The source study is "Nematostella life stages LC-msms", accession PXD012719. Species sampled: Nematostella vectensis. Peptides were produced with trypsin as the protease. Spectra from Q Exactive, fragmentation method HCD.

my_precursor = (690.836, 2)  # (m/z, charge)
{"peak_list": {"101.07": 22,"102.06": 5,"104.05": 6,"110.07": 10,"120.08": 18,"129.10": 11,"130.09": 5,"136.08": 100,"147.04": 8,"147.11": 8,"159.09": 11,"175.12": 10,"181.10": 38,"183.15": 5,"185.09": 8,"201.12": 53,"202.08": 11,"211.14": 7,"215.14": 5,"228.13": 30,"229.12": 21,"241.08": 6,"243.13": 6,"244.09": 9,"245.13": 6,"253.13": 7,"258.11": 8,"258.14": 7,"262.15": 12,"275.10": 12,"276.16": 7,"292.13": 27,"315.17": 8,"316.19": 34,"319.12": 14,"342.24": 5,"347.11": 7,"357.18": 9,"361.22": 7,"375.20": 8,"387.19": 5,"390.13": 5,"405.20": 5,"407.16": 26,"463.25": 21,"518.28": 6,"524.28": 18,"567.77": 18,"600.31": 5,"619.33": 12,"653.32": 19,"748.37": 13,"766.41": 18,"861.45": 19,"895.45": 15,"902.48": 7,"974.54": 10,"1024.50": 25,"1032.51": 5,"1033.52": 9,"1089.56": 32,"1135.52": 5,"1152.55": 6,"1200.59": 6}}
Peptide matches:
#1 DLQEELEYVSR [very strong]
Theoretical neutral mass: 1379.6569 Da; Share of listed intensity explained: 41%; Protein match: Protein farnesyltransferase/geranylgeranyltransferase type-1 subunit alpha (NEMVEDRAFT_v1g158576, A7RH36); Residues: 97-107; Protein's organism: Nematostella vectensis; Measured neutral mass: 1379.657 Da
Explained peaks: Imm-Q at 101.07, Imm-E at 102.06, Imm-Y at 136.08, y1 at 175.12, a2 at 201.12, b2 at 229.12, y2-NH3 at 245.13, y2 at 262.15, b3 at 357.18, y3 at 361.22, y4 at 524.28, y9-H2O++ at 567.77, y5 at 653.32, y6 at 766.41, y7 at 895.45, y8 at 1024.50, y9-NH3 at 1135.52, y9 at 1152.55